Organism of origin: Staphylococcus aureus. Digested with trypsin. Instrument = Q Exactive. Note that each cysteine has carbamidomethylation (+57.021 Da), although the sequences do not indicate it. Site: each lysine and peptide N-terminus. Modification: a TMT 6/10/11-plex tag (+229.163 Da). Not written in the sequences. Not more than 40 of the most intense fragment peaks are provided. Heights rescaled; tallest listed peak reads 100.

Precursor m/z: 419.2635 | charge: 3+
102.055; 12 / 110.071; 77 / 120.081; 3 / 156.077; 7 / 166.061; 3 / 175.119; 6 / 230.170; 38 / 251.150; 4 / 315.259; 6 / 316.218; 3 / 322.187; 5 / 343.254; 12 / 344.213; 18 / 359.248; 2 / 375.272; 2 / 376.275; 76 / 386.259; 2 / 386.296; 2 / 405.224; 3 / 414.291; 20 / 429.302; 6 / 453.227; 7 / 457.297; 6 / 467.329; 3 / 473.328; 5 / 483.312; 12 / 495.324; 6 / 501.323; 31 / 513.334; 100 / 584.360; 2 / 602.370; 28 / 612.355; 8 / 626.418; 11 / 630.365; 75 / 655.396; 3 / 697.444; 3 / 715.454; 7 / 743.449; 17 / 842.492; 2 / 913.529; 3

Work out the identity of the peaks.
376.275 (y1); 513.334 (y2); 626.418 (y3); 842.492 (y5); 913.529 (y6); 343.254 (b1); 414.291 (b2); 501.323 (b3); 630.365 (b4); 743.449 (b5); 359.248 (y1-NH3); 495.324 (y2-H2O); 483.312 (b3-H2O); 612.355 (b4-H2O); 315.259 (a1); 386.296 (a2); 473.328 (a3); 602.370 (a4); 715.454 (a5); 251.150 (LH internal); 102.055 (Imm-E); 110.071 (Imm-H); 230.170 (cleaved tag)

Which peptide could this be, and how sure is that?
LASELHK [0.99]

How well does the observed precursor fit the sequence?
Calc. m/z 419.2640, error -1.2 ppm.

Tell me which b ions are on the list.
b1, b2, b3, b4 and b5.

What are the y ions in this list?
y1, y2, y3, y5 and y6.